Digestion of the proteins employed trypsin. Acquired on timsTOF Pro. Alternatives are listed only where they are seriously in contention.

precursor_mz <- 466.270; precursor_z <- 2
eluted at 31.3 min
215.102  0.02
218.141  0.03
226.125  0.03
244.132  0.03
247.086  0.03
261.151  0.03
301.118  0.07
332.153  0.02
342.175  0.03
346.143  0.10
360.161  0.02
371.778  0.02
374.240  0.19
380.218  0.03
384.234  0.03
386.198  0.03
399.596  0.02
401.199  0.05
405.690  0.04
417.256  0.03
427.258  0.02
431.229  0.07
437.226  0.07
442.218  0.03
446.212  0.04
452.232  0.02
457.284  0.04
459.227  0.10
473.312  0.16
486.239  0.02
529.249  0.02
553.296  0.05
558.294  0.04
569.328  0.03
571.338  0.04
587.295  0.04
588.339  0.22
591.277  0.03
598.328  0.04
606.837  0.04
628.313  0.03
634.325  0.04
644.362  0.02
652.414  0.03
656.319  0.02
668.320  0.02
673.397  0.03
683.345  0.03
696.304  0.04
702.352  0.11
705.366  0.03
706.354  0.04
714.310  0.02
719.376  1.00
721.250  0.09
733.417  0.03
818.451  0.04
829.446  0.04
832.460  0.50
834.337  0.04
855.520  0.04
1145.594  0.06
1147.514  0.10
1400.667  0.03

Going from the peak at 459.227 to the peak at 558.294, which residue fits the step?
Gap 99.067: valine (V), residue mass 99.068.

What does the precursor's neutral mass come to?
Subtract 1.00728 from the m/z and multiply the result by 2: 930.525 Da.

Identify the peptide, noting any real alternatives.
VLMDVINK (99%)

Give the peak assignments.
int(DV) (215.10), y2-NH3 (244.13), int(MDV) (346.14), int(LMD) (360.16), y3 (374.24), a4 (431.23), b4 (459.23), y4 (473.31), b5 (558.29), y5 (588.34), y6-NH3 (702.35), y6 (719.38), y7 (832.46)

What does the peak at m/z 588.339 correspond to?
The m/z 588.339 peak is y5, meaning the last 5 residues (DVINK), charge 1+.

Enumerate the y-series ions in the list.
y3, y4, y5, y6 and y7.